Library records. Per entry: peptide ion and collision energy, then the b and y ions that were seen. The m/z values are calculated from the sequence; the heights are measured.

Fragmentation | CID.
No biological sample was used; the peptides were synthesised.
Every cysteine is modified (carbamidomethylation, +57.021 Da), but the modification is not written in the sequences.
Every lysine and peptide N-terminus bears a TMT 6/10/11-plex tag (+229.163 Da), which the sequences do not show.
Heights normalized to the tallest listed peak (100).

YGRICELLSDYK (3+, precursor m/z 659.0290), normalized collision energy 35
[303.682:2] <b3++>
[376.276:15] <y1>
[393.234:2] <b1>
[440.239:2] <b5++>
[450.255:2] <b2>
[504.760:13] <b6++>
[539.339:53] <y2>
[561.302:14] <b7++>
[606.356:4] <b3>
[617.844:21] <b8++>
[628.823:16] <y8++>
[654.366:2] <y3>
[685.365:2] <y9++>
[719.440:100] <b4>
[741.398:21] <y4>
[791.927:3] <y11++>
[800.406:7] <b11++>
[854.482:8] <y5>
[967.566:5] <y6>
[1121.598:1] <b7>
[1234.682:1] <b8>
[1436.740:2] <b10>

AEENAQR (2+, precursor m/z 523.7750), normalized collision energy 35
[175.119:35] <y1>
[301.207:21] <b1>
[303.178:9] <y2>
[373.675:2] <y6++>
[374.215:10] <y3>
[430.250:56] <b2>
[488.258:87] <y4>
[559.292:63] <b3>
[617.300:45] <y5>
[673.335:76] <b4>
[744.373:59] <b5>
[746.343:40] <y6>
[872.431:100] <b6>

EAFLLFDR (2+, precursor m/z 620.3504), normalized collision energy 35
[175.119:7] <y1>
[290.146:3] <y2>
[332.195:1] <y5++>
[359.213:20] <b1>
[430.250:12] <b2>
[437.214:6] <y3>
[550.298:8] <y4>
[577.318:24] <b3>
[663.382:9] <y5>
[690.402:52] <b4>
[803.486:66] <b5>
[810.451:17] <y6>
[881.488:37] <y7>
[950.555:19] <b6>
[1065.582:100] <b7>

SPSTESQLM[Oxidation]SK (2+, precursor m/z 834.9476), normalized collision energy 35
[317.202:78] <b1>
[376.276:57] <y1>
[414.255:3] <b2>
[426.247:1] <y5++>
[463.308:55] <y2>
[501.287:12] <b3>
[534.284:1] <y7++>
[584.808:5] <y8++>
[602.335:17] <b4>
[610.343:27] <y3>
[628.324:3] <y9++>
[676.850:59] <y10++>
[723.427:26] <y4>
[731.377:98] <b5>
[818.409:42] <b6>
[851.486:12] <y5>
[938.518:69] <y6>
[946.468:45] <b7>
[1059.552:58] <b8>
[1067.560:13] <y7>
[1168.608:8] <y8>
[1206.587:18] <b9>
[1255.640:5] <y9>
[1293.619:17] <b10>
[1352.693:100] <y10>

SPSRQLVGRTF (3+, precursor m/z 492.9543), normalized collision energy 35
[166.086:11] <y1>
[267.134:11] <y2>
[317.202:21] <b1>
[329.198:68] <b4++>
[393.227:16] <b5++>
[410.737:100] <y7++>
[414.255:5] <b2>
[423.235:26] <y3>
[449.769:21] <b6++>
[480.257:42] <y4>
[499.303:21] <b7++>
[501.287:21] <b3>
[527.814:16] <b8++>
[579.325:47] <y5>
[580.830:26] <y10++>
[605.865:5] <b9++>
[656.388:11] <b10++>
[657.388:5] <b4>
[692.409:26] <y6>
[820.468:26] <y7>

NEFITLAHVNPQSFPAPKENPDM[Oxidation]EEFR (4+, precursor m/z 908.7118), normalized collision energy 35
[322.187:4] <y2>
[451.230:3] <y3>
[473.256:4] <b2>
[578.322:52] <b8++>
[620.324:4] <b3>
[627.856:38] <b9++>
[684.877:72] <b10++>
[727.308:13] <y5>
[733.408:9] <b4>
[755.367:9] <y17+++>
[797.433:10] <b12++>
[817.458:4] <b18+++>
[818.896:17] <y11++>
[834.456:9] <b5>
[840.949:6] <b13++>
[860.472:4] <b19+++>
[872.090:17] <y20+++>
[895.769:3] <y21+++>
[898.487:1] <b20+++>
[914.483:1] <b14++>
[930.837:1] <b21+++>
[933.464:3] <y22+++>
[939.388:4] <y7>
[947.540:10] <b6>
[969.180:23] <b22+++>
[976.475:4] <y14++>
[998.528:6] <b16++>
[1018.192:4] <b23+++>
[1018.577:52] <b7>
[1019.991:29] <y15++>
[1053.431:6] <y8>
[1061.206:3] <b24+++>
[1084.020:9] <y16++>
[1104.220:10] <b25+++>
[1132.546:100] <y17++>
[1155.636:6] <b8>
[1182.473:1] <y9>
[1189.568:87] <y18++>
[1239.102:28] <y19++>
[1254.704:3] <b9>
[1307.631:7] <y20++>
[1368.747:4] <b10>
[1636.784:1] <y11>
[1804.874:1] <y13>